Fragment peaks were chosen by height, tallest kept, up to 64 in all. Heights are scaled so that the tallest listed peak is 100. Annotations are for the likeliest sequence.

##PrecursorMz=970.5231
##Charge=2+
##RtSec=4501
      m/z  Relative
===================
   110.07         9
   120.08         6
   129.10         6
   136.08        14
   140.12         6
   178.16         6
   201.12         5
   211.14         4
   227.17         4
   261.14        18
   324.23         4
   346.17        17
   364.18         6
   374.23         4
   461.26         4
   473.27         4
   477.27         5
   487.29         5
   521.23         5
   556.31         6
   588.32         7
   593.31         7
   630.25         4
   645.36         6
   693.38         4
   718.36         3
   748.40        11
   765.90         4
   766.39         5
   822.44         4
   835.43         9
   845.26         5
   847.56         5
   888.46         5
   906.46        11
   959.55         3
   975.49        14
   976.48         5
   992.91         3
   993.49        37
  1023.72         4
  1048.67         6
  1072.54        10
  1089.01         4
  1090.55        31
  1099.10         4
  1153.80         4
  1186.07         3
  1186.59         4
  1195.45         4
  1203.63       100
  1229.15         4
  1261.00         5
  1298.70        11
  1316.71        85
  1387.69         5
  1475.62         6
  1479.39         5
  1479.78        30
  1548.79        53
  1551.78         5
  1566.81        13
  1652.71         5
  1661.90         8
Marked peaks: y2 +IE 261.14, y3 +L 374.23, y4 +S 461.26, b5 521.23, b7 +KV 748.40, b8 +S 835.43, b9 +A 906.46, b10 +S 993.49, b11 +P 1090.55, b12 +L 1203.63, b13 +L 1316.71, b14 +Y 1479.78, b15 +S 1566.81, b9-18 888.46, b10-18 975.49, b10-17 976.48, b11-18 1072.54, b12-17 1186.59, b12-18^2 593.31, b13-18 1298.70, b15-18 1548.79, b16-18 1661.90, internal SL 201.12, internal PL 211.14, internal LL 227.17, internal PLL 324.23, internal LYS-18 346.17, internal LYS 364.18, internal LLYS 477.27, internal PLLY 487.29, imm. F 120.08, imm. Y 136.08
Peptide matches:
- GTTNFKVSASPLLYSLIE (very high)
Elemental formula: C89H142N20O28 | Calculated monoisotopic mass: 1939.0302 Da | Precursor error: +0.7 ppm | Backbone bonds with an ion: 11 of 17 | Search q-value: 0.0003 | Source protein: Transferrin receptor protein 1 (TFRC, A0AAA9U1C1) | Position in protein: 536-553 | Species: Bos taurus | Order not fixed by the main ion series: G1-F5, K6-V7, I17-E18

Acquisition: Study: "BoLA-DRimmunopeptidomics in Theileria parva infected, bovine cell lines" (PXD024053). The sample is from Bos taurus. These are peptides measured without any protease digest.